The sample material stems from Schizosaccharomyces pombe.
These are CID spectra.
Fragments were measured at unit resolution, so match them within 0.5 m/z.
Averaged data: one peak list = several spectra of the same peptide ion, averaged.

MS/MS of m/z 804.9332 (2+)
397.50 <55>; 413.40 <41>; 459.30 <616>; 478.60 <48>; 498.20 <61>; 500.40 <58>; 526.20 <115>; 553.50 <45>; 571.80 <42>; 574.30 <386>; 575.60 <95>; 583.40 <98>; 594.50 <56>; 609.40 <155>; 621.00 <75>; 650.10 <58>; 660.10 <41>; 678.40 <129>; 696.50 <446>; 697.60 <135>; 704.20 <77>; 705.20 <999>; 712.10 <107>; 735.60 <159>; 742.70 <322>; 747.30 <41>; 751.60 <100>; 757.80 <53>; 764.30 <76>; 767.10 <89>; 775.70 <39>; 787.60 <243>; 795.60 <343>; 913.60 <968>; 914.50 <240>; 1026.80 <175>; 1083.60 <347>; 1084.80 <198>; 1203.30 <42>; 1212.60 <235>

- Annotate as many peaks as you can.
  [(459.30, "y4"), (574.30, "y5"), (913.60, "y8"), (1026.80, "y9"), (1083.60, "y10"), (1212.60, "y11"), (705.20, "y13++"), (397.50, "b4"), (526.20, "b5"), (583.40, "b6"), (696.50, "b7"), (678.40, "b7-H2O"), (498.20, "a5"), (795.60, "prec-H2O++"), (697.60, "b7 M+1"), (914.50, "y8 M+1")]

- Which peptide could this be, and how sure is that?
  ISPVEGIIPEDANVR [highly likely, 95%]

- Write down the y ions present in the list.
  y4, y5, y8, y9, y10, y11 and y13.

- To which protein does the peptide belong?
  Intermembrane lipid transfer protein vps1301 (vps1301, P87319), residues 1029 to 1043.

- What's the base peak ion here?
  Ion y13++ is the peak at m/z 705.20: the last 13 residues (PVEGIIPEDANVR), charge 2+.

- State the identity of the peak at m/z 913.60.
  Ion: y8. m/z: 913.60. Corresponds to the last 8 residues (IPEDANVR), charge 1+.